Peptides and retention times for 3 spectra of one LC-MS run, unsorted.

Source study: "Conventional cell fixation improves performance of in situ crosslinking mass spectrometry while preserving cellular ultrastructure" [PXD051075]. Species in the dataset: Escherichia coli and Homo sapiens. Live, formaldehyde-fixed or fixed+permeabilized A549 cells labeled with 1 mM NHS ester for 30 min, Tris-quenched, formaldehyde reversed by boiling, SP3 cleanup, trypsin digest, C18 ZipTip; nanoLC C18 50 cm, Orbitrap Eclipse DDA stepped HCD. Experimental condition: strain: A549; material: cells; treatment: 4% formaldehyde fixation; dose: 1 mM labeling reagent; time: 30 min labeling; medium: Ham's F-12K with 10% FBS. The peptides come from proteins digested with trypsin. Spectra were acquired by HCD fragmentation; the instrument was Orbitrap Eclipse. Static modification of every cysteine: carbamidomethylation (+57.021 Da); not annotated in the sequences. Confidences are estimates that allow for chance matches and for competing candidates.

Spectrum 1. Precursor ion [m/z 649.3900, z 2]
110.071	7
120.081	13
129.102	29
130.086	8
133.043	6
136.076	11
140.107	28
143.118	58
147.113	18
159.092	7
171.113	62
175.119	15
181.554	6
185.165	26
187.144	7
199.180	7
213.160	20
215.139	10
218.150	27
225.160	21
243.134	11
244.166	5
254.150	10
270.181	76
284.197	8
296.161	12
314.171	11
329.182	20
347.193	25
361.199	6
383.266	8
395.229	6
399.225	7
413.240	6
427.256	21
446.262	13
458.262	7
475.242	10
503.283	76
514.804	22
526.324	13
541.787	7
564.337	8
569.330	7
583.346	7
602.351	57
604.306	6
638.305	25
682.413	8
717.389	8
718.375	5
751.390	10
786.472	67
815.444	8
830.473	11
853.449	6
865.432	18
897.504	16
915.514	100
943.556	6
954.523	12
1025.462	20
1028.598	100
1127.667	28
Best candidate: GIVLEK(prop)VGVEAK 90%
Peak annotations: 147.113 y1 +K | 218.150 y2 +A | 347.193 y3 +E | 446.262 y4 +V | 503.283 y5 +G | 602.351 y6 +V | 786.472 y7 +K(prop) | 915.514 y8 +E | 458.262 y8(2+) | 1028.598 y9 +L | 514.804 y9(2+) | 1127.667 y10 +V | 564.337 y10(2+) | 171.113 b2 +GI | 270.181 b3 +V | 383.266 b4 +L | 129.102 y1-H2O | 130.086 y1-NH3 | 329.182 y3-H2O | 897.504 y8-H2O | 143.118 a2 | 185.165 IV-CO internal | 213.160 IV internal | 215.139 LE-CO internal | 243.134 LE internal | 284.197 K(prop)V internal | 296.161 EK(prop)-H2O internal | 314.171 EK(prop) internal | 395.229 EK(prop)V-H2O internal | 413.240 EK(prop)V internal | 427.256 LEK(prop) internal | 526.324 VLEK(prop) internal
Elution time: 103.8 minutes

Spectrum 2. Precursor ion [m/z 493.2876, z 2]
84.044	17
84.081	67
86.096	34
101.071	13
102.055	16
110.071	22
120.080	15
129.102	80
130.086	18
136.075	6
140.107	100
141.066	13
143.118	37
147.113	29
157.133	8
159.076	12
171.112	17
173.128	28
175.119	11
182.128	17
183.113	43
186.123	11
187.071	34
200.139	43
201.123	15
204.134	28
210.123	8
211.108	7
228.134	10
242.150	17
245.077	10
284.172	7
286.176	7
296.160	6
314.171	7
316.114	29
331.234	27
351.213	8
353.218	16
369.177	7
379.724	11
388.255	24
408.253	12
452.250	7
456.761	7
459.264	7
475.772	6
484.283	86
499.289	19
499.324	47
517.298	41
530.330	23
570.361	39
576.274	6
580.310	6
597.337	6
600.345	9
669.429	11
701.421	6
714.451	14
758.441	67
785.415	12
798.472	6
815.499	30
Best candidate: QVGK(prop)EK(prop)GK 90%
Peak annotations: 147.113 y1 +K | 204.134 y2 +G | 388.255 y3 +K(prop) | 517.298 y4 +E | 701.421 y5 +K(prop) | 351.213 y5(2+) | 758.441 y6 +G | 379.724 y6(2+) | 228.134 b2 +QV | 129.102 y1-H2O | 130.086 y1-NH3 | 186.123 y2-H2O | 499.289 y4-H2O | 210.123 b2-H2O | 211.108 b2-NH3 | 452.250 b4-NH3 | 580.310 b5-H2O | 101.071 a1 | 200.139 a2 | 484.283 precursor-H2O(2+) | 84.044 imm E-H2O | 84.081 imm K-NH3 | 102.055 imm E
Elution time: 24.7 minutes

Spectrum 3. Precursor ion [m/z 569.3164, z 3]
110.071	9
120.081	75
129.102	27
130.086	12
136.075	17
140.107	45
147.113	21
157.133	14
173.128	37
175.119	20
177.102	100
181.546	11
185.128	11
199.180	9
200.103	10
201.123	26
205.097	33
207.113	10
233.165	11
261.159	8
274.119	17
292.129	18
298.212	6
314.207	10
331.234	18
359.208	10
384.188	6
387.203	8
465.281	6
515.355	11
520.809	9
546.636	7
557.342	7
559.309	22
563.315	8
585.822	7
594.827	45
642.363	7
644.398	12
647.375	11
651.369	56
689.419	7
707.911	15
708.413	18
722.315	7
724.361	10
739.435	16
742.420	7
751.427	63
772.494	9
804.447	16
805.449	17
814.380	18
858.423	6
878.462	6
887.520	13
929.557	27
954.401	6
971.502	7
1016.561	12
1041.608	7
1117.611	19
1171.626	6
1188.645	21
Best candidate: GFSLLATEDKEALK(prop)K 90%
Peak annotations: 147.113 y1 +K | 331.234 y2 +K(prop) | 515.355 y4 +AL | 644.398 y5 +E | 772.494 y6 +K | 887.520 y7 +D | 1016.561 y8 +E | 1117.611 y9 +T | 559.309 y9(2+) | 1188.645 y10 +A | 594.827 y10(2+) | 651.369 y11(2+) +L | 707.911 y12(2+) +L | 751.427 y13(2+) +S | 205.097 b2 +GF | 292.129 b3 +S | 129.102 y1-H2O | 130.086 y1-NH3 | 314.207 y2-NH3 | 1171.626 y10-NH3 | 585.822 y10-H2O(2+) | 642.363 y11-H2O(2+) | 742.420 y13-H2O(2+) | 274.119 b3-H2O | 387.203 b4-H2O | 177.102 a2 | 563.315 precursor-H2O(3+) | 157.133 LA-CO internal | 173.128 SL-CO internal | 185.128 LA internal | 201.123 SL internal | 298.212 LK(prop) internal | 120.081 imm F | 708.413 y12(2+) M+1
Elution time: 99.8 minutes